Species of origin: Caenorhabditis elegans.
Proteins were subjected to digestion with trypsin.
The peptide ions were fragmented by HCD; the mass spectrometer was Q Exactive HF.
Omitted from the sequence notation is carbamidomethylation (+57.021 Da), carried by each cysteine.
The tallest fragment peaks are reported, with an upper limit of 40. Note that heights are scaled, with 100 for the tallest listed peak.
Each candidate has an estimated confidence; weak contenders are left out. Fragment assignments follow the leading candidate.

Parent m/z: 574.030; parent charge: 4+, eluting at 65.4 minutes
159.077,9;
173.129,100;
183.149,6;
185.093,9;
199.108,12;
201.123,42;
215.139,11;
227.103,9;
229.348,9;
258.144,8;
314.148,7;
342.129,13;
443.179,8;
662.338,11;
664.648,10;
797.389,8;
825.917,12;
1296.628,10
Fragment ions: 173.129 a2 | 199.108 internal TP | 201.123 b2 | 215.139 internal LT | 227.103 internal PE | 258.144 y2-NH3 | 342.129 internal PED | 443.179 internal TPED | 664.648 y17^3 | 797.389 y6 | 1296.628 y11
Putative IDs:
* SLTPEDPEKPTDSVQEHQQK (90%)
Modifications: none; Molecular formula: C96H153N27O38; Intensity explained: 79%; Backbone bonds with an ion: 4 of 19; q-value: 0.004; Taxon: Caenorhabditis elegans; Order not fixed by the main ion series: S1-L2, P4-K9, P10-V14, Q15-K20